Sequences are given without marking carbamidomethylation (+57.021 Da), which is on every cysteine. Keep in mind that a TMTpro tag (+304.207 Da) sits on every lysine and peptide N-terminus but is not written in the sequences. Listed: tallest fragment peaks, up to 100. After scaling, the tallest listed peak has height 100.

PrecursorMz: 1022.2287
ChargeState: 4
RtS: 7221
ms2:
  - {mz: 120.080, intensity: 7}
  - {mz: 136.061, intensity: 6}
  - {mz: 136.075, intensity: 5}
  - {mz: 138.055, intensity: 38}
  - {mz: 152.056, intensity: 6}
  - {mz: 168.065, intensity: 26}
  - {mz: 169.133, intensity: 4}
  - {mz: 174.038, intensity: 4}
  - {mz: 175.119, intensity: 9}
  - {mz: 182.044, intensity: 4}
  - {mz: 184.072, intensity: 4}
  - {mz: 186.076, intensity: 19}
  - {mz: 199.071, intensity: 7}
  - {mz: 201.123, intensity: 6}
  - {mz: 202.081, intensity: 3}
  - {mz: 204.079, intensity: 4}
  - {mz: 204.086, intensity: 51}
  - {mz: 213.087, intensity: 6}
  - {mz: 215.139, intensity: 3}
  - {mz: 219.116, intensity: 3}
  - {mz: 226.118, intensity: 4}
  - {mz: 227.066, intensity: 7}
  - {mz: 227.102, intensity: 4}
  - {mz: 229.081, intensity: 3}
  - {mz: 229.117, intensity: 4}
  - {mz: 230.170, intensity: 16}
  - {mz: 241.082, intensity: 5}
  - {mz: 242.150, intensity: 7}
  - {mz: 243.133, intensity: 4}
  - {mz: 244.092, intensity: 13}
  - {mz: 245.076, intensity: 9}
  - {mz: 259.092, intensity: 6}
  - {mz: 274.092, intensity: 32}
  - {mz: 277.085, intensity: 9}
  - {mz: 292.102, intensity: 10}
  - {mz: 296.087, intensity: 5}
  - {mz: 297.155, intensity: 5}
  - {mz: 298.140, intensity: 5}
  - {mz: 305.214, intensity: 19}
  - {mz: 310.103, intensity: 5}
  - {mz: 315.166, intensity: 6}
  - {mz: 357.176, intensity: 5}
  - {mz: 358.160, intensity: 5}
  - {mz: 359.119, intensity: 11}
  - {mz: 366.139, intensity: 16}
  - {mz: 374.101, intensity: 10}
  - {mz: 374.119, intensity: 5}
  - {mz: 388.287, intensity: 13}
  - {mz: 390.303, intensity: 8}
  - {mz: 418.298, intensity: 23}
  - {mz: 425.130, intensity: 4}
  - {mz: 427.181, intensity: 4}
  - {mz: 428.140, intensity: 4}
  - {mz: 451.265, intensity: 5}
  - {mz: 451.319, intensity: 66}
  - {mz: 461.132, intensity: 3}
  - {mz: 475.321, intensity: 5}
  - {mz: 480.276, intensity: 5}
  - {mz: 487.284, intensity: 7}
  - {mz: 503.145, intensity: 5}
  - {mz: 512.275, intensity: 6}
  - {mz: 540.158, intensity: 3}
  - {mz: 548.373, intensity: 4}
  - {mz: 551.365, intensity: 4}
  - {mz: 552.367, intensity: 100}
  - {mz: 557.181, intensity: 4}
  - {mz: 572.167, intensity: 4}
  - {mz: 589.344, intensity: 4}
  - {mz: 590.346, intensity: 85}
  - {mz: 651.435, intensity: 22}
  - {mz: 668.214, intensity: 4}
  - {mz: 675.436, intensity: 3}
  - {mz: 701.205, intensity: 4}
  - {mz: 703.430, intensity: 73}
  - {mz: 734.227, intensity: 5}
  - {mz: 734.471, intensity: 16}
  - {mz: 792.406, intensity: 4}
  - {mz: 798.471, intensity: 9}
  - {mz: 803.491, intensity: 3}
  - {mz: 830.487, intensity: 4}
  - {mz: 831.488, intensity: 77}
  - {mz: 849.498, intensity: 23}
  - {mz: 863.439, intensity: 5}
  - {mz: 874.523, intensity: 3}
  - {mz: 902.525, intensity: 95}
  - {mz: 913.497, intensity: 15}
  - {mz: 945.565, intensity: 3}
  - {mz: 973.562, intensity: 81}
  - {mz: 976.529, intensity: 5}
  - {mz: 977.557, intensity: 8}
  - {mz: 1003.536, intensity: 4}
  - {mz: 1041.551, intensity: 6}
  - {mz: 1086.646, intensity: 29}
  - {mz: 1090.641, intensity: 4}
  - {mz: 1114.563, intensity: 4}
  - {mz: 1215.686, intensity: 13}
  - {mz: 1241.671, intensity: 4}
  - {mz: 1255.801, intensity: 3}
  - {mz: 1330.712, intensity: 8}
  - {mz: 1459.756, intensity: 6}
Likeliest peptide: IGDLQAAIEDEM(+15.99)ES(+79.97)DENEDLINSLQDM(+15.99)VTK
Chance of being right: 80%
Could also be: IGDLQAAIEDEM(+15.99)ESDENEDLINS(+79.97)LQDM(+15.99)VTK (confidence 15%)
Localization is not certain.
Measured neutral mass: 4084.886 Da
Labelled peaks (top candidate): 552.367 = y2 | 902.525 = b6 | 590.346 = b3 | 973.562 = b7 | 831.488 = b5 | 703.430 = b4 | 451.319 = y1 | 1086.646 = b8 | 418.298 = b1 | 849.498 = y5-CH4SO | 651.435 = y3 | 305.214 = cleaved tag | 734.471 = y4-CH4SO | 913.497 = y5 | 1215.686 = b9 | 244.092 = int EN | 359.119 = int DEN | 245.076 = int ED | 277.085 = int EM(+15.99) | 798.471 = y4 | 390.303 = a1 | 977.557 = y6-CH4SO | 1330.712 = b10 | 242.150 = int LQ | 227.066 = int ED-H2O | 1041.551 = y6 | 512.275 = y6-H2O 2+ | 201.123 = int SL | 1459.756 = b11 | 315.166 = int INS | 475.321 = b2 | 357.176 = int DLQ | 297.155 = int INS-H2O | 358.160 = int IED | 374.119 = int EDE | 243.133 = int IE | 184.072 = int NS-H2O | 229.117 = int DL | 1090.641 = y7-CH4SO | 1241.671 = y8 | 675.436 = a4 | 215.139 = int IE-CO | 803.491 = a5 | 945.565 = a7 | 202.081 = int NS

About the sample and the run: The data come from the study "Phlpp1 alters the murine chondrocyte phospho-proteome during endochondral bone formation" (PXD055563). The sample comes from Mus musculus. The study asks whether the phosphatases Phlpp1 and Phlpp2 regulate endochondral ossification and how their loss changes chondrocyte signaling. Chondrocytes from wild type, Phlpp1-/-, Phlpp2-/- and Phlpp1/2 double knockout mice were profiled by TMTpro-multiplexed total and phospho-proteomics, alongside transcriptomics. Experimental condition: material: chondrocytes; extract: phosphopeptide enriched (Fe-NTA); fraction: 07. Protein digestion was performed with trypsin. The mass spectrometer was Orbitrap Fusion Lumos.